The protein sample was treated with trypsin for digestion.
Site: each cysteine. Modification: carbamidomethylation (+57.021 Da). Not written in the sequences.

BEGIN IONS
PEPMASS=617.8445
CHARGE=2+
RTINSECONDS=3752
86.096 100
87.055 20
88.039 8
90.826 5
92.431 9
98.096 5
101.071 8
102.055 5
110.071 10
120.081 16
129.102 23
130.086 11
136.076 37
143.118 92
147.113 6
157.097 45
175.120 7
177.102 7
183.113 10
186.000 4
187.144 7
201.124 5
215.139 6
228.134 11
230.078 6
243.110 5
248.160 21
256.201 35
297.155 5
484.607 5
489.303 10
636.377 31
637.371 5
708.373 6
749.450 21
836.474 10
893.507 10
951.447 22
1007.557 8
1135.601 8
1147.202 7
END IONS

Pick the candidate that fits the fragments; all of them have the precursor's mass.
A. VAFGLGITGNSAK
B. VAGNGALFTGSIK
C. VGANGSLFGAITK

C (VGANGSLFGAITK).

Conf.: 0.99
Labelled peaks: 86.096: immonium L/I, 87.055: immonium N, 120.081: immonium F, 129.102: a2, 130.086: y1-NH3, 147.113: y1, 157.097: b2, 183.113: SL-H2O internal, 187.144: IT-CO internal, 201.124: SL internal, 215.139: IT internal, 228.134: b3, 243.110: GAN internal, 248.160: y2, 489.303: y5, 636.377: y6, 749.450: y7, 836.474: y8, 893.507: y9, 1007.557: y10, 1135.601: y12